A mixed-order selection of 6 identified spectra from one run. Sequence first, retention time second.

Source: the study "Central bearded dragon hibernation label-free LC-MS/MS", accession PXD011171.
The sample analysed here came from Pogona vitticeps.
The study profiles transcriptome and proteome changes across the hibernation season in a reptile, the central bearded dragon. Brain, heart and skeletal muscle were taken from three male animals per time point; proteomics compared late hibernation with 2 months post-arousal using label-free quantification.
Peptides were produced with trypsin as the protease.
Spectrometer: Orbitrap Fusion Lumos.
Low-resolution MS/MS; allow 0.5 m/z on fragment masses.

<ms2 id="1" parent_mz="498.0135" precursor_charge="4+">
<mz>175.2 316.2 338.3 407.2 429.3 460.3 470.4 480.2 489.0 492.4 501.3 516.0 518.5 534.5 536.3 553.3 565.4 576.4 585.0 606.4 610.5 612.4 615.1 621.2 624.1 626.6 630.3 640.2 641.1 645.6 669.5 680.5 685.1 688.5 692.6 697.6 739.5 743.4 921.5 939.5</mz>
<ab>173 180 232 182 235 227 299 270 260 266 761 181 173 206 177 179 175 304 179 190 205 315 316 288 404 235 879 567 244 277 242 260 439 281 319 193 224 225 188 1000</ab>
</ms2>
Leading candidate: LKSYEAETKPVLEYYR
Probability: 99%
Annotated peaks:
| m/z | ion |
|---|---|
| 175.2 | y1 |
| 338.3 | y2 |
| 470.4 | y7^2+ |
| 492.4 | b4 |
| 501.3 | y3 |
| 534.5 | y8^2+ |
| 565.4 | b10-H2O^2+ |
| 585.0 | y9^2+ |
| 615.1 | b11-H2O^2+ |
| 621.2 | b5 |
| 624.1 | b11^2+ |
| 630.3 | y4 |
| 680.5 | b12^2+ |
| 685.1 | y11^2+ |
| 692.6 | b6 |
| 743.4 | y5 |
| 921.5 | y7-H2O |
| 939.5 | y7 |
RT: 47.2 min

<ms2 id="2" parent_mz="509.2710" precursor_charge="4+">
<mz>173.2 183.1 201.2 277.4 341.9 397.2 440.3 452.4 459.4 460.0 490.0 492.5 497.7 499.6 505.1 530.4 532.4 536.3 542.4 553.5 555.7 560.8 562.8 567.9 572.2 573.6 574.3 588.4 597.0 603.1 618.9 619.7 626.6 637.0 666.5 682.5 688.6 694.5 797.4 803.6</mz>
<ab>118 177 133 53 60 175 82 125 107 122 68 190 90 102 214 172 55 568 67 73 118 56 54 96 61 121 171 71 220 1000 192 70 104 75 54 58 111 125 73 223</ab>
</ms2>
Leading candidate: EVSLDDHKLSLDELHRK
Probability: 99%
Annotated peaks:
| m/z | ion |
|---|---|
| 201.2 | a2 |
| 277.4 | y4^2+ |
| 341.9 | y5^2+ |
| 440.3 | y3 |
| 459.4 | y11^3+ |
| 497.7 | y12^3+ |
| 499.6 | y8^2+ |
| 505.1 | precursor-H2O^4+ |
| 536.3 | y13^3+ or y4-NH3 |
| 553.5 | y4 |
| 555.7 | y9^2+ |
| 562.8 | b10^2+ |
| 603.1 | y15^3+ |
| 682.5 | y5 |
| 688.6 | y11^2+ |
| 797.4 | y6 |
| 803.6 | y13^2+ |
RT: 45.2 min

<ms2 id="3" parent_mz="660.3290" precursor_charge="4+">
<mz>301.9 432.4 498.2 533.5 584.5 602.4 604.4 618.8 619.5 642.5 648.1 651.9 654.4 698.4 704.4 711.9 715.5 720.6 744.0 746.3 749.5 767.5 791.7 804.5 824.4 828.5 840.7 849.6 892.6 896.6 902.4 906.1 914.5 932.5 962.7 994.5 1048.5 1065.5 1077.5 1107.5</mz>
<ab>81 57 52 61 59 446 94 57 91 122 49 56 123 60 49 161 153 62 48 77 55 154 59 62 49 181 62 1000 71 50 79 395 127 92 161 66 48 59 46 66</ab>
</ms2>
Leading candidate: AQRLDC(cam)HILEADC(cam)DILIPAASEK
Probability: 99%
Annotated peaks:
| m/z | ion |
|---|---|
| 301.9 | y6^2+ |
| 602.4 | y6 |
| 604.4 | b15^3+ |
| 654.4 | b11^2+ |
| 698.4 | y7-NH3 |
| 711.9 | b12^2+ |
| 715.5 | y7 |
| 828.5 | y8 |
| 849.6 | b14^2+ |
| 906.1 | b15^2+ |
| 962.7 | b16^2+ |
| 994.5 | b8 |
| 1107.5 | b9 |
RT: 57.0 min

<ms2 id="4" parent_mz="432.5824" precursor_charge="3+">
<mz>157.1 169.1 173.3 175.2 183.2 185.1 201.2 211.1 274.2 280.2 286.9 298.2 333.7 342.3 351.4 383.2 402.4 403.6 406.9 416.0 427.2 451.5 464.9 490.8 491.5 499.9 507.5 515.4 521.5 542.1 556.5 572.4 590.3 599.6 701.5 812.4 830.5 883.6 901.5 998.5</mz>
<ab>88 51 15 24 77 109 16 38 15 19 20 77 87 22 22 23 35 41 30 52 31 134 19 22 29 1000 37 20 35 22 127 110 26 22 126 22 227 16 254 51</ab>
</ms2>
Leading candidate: SPLPAEEGLKVR
Probability: 99%
Annotated peaks:
| m/z | ion |
|---|---|
| 157.1 | a2 or y1-H2O |
| 175.2 | y1 |
| 185.1 | b2 |
| 274.2 | y2 |
| 286.9 | y5^2+ |
| 298.2 | b3 |
| 333.7 | y9^3+ |
| 342.3 | y6-H2O^2+ |
| 351.4 | y6^2+ |
| 402.4 | y3 |
| 406.9 | y7-H2O^2+ |
| 416.0 | y7^2+ |
| 451.5 | y8^2+ |
| 490.8 | y9-H2O^2+ |
| 499.9 | y9^2+ |
| 515.4 | y4 |
| 556.5 | y10^2+ |
| 572.4 | y5 |
| 701.5 | y6 |
| 812.4 | y7-H2O |
| 830.5 | y7 |
| 901.5 | y8 |
| 998.5 | y9 |
RT: 43.2 min

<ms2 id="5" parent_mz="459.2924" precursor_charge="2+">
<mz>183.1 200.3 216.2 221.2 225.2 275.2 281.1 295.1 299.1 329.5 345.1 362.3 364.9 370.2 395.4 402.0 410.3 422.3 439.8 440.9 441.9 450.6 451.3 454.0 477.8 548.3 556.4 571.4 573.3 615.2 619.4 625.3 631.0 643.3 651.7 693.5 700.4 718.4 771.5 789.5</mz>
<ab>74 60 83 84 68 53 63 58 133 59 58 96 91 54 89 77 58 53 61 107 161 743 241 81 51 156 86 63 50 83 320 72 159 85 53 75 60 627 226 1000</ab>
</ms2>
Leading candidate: KAVASVSKK
Probability: 99%
Annotated peaks:
| m/z | ion |
|---|---|
| 183.1 | b2-NH3 |
| 200.3 | b2 |
| 275.2 | y2 |
| 281.1 | b3-H2O |
| 299.1 | b3 |
| 362.3 | y3 |
| 370.2 | b4 |
| 395.4 | y8^2+ |
| 450.6 | precursor-H2O^2+ |
| 548.3 | y5 |
| 556.4 | b6 |
| 619.4 | y6 |
| 625.3 | b7-H2O |
| 643.3 | b7 |
| 700.4 | y7-H2O |
| 718.4 | y7 |
| 771.5 | b8 |
| 789.5 | y8 |
RT: 22.7 min

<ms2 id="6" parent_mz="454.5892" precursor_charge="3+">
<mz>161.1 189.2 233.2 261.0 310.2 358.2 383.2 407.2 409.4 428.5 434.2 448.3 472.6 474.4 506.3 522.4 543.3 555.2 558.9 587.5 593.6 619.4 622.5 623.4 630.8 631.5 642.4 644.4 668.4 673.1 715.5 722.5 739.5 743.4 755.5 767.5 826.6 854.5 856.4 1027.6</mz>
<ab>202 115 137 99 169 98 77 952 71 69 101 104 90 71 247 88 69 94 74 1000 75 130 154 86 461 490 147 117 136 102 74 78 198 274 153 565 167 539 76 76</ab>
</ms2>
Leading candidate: TSGARGNVIVPYK
Probability: 99%
Annotated peaks:
| m/z | ion |
|---|---|
| 161.1 | a2 |
| 189.2 | b2 |
| 310.2 | y2 |
| 407.2 | y3 |
| 506.3 | y4 |
| 558.9 | y10^2+ |
| 587.5 | y11^2+ |
| 619.4 | y5 |
| 630.8 | y12^2+ |
| 644.4 | b7 |
| 715.5 | a8 |
| 743.4 | b8 |
| 856.4 | b9 |
RT: 39.6 min